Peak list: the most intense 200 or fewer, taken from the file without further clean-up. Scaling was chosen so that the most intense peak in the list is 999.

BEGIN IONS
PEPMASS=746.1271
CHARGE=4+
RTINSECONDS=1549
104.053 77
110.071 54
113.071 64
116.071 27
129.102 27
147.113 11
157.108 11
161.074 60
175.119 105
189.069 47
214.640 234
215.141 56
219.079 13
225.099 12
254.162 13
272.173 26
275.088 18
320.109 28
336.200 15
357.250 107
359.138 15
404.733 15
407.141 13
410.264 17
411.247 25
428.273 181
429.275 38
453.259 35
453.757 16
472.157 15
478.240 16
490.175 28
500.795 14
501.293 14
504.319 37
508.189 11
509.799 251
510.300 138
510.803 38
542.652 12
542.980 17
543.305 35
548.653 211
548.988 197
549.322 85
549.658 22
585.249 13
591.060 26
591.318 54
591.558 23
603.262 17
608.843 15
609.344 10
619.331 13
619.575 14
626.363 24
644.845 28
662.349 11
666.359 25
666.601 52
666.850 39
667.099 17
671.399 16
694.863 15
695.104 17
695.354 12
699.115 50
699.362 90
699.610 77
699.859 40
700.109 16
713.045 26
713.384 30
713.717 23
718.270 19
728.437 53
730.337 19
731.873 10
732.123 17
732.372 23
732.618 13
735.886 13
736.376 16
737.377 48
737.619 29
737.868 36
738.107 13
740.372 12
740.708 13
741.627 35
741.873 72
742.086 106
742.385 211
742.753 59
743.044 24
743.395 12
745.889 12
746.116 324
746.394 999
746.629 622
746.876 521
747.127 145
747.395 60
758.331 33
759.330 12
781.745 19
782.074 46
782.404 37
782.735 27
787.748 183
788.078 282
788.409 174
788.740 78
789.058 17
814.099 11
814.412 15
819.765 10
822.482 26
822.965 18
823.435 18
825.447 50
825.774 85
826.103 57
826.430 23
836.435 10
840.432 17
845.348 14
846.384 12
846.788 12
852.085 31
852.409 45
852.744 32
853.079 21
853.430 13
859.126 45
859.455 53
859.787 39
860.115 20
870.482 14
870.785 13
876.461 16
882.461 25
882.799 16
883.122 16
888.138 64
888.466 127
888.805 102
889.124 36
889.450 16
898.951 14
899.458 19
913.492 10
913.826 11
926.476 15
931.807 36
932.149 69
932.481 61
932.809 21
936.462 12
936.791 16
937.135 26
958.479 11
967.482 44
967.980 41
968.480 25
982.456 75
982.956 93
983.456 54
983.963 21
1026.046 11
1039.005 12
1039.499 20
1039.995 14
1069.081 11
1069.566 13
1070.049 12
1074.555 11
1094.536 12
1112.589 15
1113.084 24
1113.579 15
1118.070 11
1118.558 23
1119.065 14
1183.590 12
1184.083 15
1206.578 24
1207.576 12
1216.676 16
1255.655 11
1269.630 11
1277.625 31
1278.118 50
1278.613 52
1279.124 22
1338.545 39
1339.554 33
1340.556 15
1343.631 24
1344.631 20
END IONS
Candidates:
- GMMSTIHSYTNDQRILDLPHKDPRR | firm, 99%
PTMs: none
Calculated monoisotopic mass: 2980.4760 Da
Error: +1.1 ppm
Explained intensity: 48%
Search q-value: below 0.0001
Protein: Glyceraldehyde-3-phosphate dehydrogenase (Amuc_1417, B2UKW7)
Protein positions: 172-196
Precursor neutral mass: 2980.479 Da
Order taken from the database: Y9-D12, Q13-D17, P23-R24
Identified fragments:
  175.12 y1
  428.27 y3
  214.64 y3++
  543.31 y4
  671.40 y5
  336.20 y5++
  404.73 y6++
  453.26 y7++
  509.80 y8++
  822.48 y13++
  548.65 y13+++
  1069.08 y17++
  713.05 y17+++
  1112.59 y18++
  787.75 y19+++
  825.45 y20+++
  859.13 y21+++
  888.14 y22+++
  931.81 y23+++
  699.12 y23++++
  731.87 y24++++
  189.07 b2
  320.11 b3
  407.14 b4
  508.19 b5
  758.33 b7
  845.35 b8
  1338.55 b12
  982.46 b17++
  1039.01 b18++
  1277.63 b22++
  852.09 b22+++
  936.46 b24+++
  157.11 y1-H2O
  410.26 y3-H2O
  411.25 y3-NH3
  888.47 y7-NH3
  500.80 y8-H2O++
  501.29 y8-NH3++
  490.18 b5-H2O
  603.26 b6-H2O
  161.07 a2
  730.34 a7
  741.63 prec-H2O++++
  741.87 prec-NH3++++
  215.14 int TI
  219.08 int MS
  225.10 int HS
  254.16 int PR
  478.24 int PHKD
  104.05 imm(M)
  110.07 imm(H)
  429.28 y3 M+1
  453.76 y7++ M+1
  510.30 y8++ M+1
  510.80 y8++ M+2
  548.99 y13+++ M+1
  549.32 y13+++ M+2
  549.66 y13+++ M+3
  699.36 y23++++ M+1
  699.61 y23++++ M+2
  699.86 y23++++ M+3
  713.38 y17+++ M+1
  713.72 y17+++ M+2
  732.12 y24++++ M+1
  732.37 y24++++ M+2
  732.62 y24++++ M+3
  759.33 b7 M+1
  788.08 y19+++ M+1
  788.41 y19+++ M+2
  788.74 y19+++ M+3
  825.77 y20+++ M+1
  826.10 y20+++ M+2
  826.43 y20+++ M+3
  859.46 y21+++ M+1
  859.79 y21+++ M+2
  860.12 y21+++ M+3
  932.15 y23+++ M+1
  932.48 y23+++ M+2
  932.81 y23+++ M+3
  936.79 b24+++ M+1
  982.96 b17++ M+1
  983.46 b17++ M+2
  983.96 b17++ M+3
  1039.50 b18++ M+1
  1040.00 b18++ M+2
  1113.08 y18++ M+1
  1113.58 y18++ M+2
  1278.12 b22++ M+1
  1278.61 b22++ M+2
  1279.12 b22++ M+3
  1339.55 b12 M+1
  1340.56 b12 M+2

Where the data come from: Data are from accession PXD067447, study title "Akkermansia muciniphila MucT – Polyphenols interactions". Taxonomy: Akkermansia muciniphila ATCC BAA-835. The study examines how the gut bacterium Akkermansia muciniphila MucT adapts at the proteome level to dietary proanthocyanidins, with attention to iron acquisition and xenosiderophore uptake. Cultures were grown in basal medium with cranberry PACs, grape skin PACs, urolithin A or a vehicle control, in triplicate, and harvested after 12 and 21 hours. Sample details: strain: MucT (ATCC BAA-835); material: cells; medium: basal medium; treatment: vehicle control; time: 12 h. Enzyme: trypsin. Run on Orbitrap Exploris 480, fragmented with HCD.